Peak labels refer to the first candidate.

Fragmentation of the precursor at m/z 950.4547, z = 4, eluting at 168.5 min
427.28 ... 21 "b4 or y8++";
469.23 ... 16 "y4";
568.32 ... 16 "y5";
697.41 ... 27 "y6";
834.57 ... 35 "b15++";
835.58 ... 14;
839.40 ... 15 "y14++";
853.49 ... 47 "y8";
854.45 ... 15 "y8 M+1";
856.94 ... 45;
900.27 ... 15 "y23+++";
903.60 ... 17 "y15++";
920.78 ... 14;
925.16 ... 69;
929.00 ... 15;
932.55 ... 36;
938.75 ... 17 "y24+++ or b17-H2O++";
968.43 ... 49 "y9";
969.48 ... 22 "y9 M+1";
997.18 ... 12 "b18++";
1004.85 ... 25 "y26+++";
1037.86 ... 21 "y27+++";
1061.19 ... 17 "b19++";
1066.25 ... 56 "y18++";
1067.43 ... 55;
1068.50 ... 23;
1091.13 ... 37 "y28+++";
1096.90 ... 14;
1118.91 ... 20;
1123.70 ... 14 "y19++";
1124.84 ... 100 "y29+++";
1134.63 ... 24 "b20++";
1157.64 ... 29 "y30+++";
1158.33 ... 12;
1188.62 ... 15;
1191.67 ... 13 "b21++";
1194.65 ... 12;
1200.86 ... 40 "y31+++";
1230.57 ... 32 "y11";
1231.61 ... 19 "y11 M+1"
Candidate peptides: {"TPEVTC[Carbamidomethyl]VVVDVSHEDPEVQFNWYVDGVEVHNAK with an M+1 precursor": 0.60}
Observed mass: 3797.790 Da (M+1 peak)

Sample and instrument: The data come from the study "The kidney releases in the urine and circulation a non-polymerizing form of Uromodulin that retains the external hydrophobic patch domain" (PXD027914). Origin (species): Homo sapiens. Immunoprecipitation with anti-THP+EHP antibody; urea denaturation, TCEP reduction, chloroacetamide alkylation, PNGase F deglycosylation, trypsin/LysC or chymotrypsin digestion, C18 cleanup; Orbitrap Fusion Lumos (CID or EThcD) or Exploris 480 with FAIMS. Sample conditions: method: Orbitrap Fusion Lumos, trypsin digest, CID. Digest: trypsin. Frag. method: CID. Expect fragment mass errors of up to 0.5 m/z.